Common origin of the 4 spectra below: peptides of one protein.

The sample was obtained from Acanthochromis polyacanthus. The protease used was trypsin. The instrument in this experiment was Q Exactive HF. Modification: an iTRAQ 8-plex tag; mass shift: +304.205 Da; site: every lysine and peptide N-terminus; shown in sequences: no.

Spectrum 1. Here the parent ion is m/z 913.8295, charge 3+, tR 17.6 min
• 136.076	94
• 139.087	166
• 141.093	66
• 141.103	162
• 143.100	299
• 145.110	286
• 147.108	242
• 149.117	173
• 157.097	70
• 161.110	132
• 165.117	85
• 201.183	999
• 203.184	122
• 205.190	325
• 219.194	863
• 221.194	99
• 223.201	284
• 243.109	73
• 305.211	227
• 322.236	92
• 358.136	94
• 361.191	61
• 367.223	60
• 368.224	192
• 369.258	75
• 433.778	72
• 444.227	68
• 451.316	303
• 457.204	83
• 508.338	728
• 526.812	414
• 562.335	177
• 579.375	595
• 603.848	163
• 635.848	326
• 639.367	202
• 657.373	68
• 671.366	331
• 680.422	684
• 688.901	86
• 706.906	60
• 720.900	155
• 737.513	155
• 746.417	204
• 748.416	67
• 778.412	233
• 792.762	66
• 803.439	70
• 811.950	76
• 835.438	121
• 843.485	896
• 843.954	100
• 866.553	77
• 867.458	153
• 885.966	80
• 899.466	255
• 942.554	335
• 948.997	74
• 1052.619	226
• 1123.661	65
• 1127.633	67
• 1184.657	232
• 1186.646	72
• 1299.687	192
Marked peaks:
136.076 → immonium Y
243.109 → int(GGQ)
305.211 → intact tag
358.136 → int(DGGQ)
369.258 → b1++
433.778 → b2++
451.316 → y1
508.338 → y2
526.812 → b4++
562.335 → b5++
579.375 → y3
635.848 → b6++
671.366 → b7++
680.422 → y4
720.900 → b8++
737.513 → b1
778.412 → b9++
835.438 → b11++
843.485 → y5
866.553 → b2
899.466 → b12++
942.554 → y6
948.997 → b13++
1052.619 → b4
1123.661 → b5
1127.633 → y8
1184.657 → y9
1299.687 → y10
Rank 1: KEADAM[Oxidation]AVDGGQVYTAGK (confidence 99%)

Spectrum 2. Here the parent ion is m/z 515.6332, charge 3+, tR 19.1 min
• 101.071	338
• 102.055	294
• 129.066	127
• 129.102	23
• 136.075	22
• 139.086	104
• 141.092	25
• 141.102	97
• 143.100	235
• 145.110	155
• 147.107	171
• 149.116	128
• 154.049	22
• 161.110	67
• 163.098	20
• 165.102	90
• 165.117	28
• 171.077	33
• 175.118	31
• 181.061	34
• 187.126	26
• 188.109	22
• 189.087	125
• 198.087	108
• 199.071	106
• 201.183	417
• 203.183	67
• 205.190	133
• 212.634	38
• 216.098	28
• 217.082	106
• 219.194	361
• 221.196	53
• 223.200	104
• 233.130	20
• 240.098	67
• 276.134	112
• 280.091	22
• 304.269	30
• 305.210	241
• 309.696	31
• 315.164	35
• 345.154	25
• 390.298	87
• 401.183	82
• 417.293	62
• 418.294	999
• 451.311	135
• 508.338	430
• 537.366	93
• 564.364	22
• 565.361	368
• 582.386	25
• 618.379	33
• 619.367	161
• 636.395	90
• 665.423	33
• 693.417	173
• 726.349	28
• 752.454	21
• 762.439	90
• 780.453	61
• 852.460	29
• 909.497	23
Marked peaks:
101.071 → immonium Q
102.055 → immonium E
305.210 → intact tag
390.298 → a1
418.294 → b1
451.311 → y1
508.338 → y2
537.366 → a2
565.361 → b2
619.367 → y3-NH3
636.395 → y3
665.423 → a3
693.417 → b3
752.454 → a4
762.439 → b4-H2O
780.453 → b4
852.460 → y5
909.497 → b5
Rank 1: LFQSEQGK (confidence 99%)

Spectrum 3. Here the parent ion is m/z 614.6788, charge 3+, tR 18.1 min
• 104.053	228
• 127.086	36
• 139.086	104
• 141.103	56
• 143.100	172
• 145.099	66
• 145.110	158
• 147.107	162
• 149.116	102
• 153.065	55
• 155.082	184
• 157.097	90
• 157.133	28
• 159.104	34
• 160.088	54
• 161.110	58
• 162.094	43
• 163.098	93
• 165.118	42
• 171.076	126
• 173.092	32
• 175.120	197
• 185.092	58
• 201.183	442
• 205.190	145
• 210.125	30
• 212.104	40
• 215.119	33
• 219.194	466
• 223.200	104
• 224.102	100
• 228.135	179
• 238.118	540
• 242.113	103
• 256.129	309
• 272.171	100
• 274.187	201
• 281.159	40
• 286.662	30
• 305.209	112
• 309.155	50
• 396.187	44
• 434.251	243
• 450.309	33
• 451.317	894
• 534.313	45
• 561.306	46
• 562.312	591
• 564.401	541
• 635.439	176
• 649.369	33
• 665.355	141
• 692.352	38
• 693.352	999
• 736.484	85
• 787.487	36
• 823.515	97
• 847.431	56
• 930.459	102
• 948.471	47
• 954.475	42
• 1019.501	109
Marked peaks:
104.053 → immonium M
127.086 → int(PG-CO)
155.082 → int(PG)
173.092 → int(TA)
238.118 → int(PGT-H2O)
256.129 → int(PGT)
274.187 → y2-NH3++
305.209 → intact tag
434.251 → b1
451.317 → y1
534.313 → a2
562.312 → b2
564.401 → y2
635.439 → y3
665.355 → a3
693.352 → b3
736.484 → y4
823.515 → y5
847.431 → b5
930.459 → b6-H2O
948.471 → b6
1019.501 → b7
Rank 1: EQMPGTASTAIK (confidence 99%)

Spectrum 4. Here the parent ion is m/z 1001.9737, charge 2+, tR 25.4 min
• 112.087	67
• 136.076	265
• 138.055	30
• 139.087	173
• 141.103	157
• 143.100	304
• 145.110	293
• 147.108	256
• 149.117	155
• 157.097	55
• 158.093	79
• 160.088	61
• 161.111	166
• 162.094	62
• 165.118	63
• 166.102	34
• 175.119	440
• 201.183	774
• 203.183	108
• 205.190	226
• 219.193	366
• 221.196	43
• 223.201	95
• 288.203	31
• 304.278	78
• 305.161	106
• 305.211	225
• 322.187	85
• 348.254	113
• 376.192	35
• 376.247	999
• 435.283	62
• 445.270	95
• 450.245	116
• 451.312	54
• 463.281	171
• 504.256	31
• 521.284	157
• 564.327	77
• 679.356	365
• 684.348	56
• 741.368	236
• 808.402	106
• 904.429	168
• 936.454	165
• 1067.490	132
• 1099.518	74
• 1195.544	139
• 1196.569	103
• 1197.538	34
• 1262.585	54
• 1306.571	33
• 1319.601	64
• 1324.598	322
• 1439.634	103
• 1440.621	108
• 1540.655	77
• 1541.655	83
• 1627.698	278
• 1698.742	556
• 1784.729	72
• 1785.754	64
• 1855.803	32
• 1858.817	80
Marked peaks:
112.087 → immonium R-NH3
136.076 → immonium Y
158.093 → y1-NH3
175.119 → y1
305.161 → y2-NH3
305.211 → intact tag
322.187 → y2
348.254 → a1
376.192 → y3-NH3
376.247 → b1
435.283 → a2
445.270 → b2-H2O
450.245 → y4
463.281 → b2
504.256 → y5-NH3
521.284 → y5
564.327 → b3
679.356 → b4
684.348 → y6
741.368 → y7
808.402 → b5
904.429 → y8
936.454 → b6
1067.490 → y9
1099.518 → b7
1195.544 → y10
1262.585 → b8
1306.571 → y11-H2O
1319.601 → b9
1324.598 → y11
1439.634 → y12
1540.655 → y13
1541.655 → y13 isotope
1627.698 → y14
Rank 1: ASTDEQYYGYAGAFR (confidence 99%)

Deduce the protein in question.
Serotransferrin (A0A3Q1FJK2).

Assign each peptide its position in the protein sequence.
EQMPGTASTAIK (330-341), KEADAMAVDGGQVYTAGK (387-404), ASTDEQYYGYAGAFR (516-530), LFQSEQGK (627-634).

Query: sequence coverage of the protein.
In residues: 53 of 699, or 8%.